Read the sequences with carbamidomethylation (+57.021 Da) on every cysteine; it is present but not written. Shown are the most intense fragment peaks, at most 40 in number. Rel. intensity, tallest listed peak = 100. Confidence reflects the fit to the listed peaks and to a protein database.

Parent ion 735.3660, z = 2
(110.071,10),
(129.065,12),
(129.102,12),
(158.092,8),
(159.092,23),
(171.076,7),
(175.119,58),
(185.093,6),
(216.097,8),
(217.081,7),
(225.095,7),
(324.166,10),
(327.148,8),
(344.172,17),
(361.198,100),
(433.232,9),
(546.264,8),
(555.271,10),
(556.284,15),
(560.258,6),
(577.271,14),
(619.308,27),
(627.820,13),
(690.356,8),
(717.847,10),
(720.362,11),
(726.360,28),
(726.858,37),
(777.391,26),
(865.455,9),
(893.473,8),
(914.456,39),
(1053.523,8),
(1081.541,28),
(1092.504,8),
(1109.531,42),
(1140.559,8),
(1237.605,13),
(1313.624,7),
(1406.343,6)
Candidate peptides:
* GASPSRHSISEWR, 0.99
Mods: none
Calculated monoisotopic mass: 1468.7171 Da
Error: +0.2 ppm
Backbone bonds with an ion: 8 of 12
Order taken from the database: G1-A2, P4-R6, S10-E11
Annotation:
immonium H: 110.071
b2: 129.065
y1-NH3: 158.092
immonium W: 159.092
y1: 175.119
int(SP): 185.093
b3: 216.097
int(SE): 217.081
y2-NH3: 344.172
y2: 361.198
b11-H2O²⁺: 546.264
b11²⁺: 555.271
b6: 556.284
y4: 577.271
y10-NH3²⁺: 619.308
y10²⁺: 627.820
y5: 690.356
precursor-H2O²⁺: 726.360
precursor-NH3²⁺: 726.858
y6: 777.391
y7: 914.456
y8-NH3: 1053.523
a11: 1081.541
b11-NH3: 1092.504
b11: 1109.531
y9-NH3: 1140.559
y10-NH3: 1237.605

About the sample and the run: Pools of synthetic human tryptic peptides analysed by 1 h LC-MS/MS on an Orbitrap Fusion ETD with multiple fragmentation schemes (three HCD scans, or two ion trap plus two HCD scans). Sample conditions: run type: standard. How were the ions fragmented? By HCD. Source: synthetic peptides.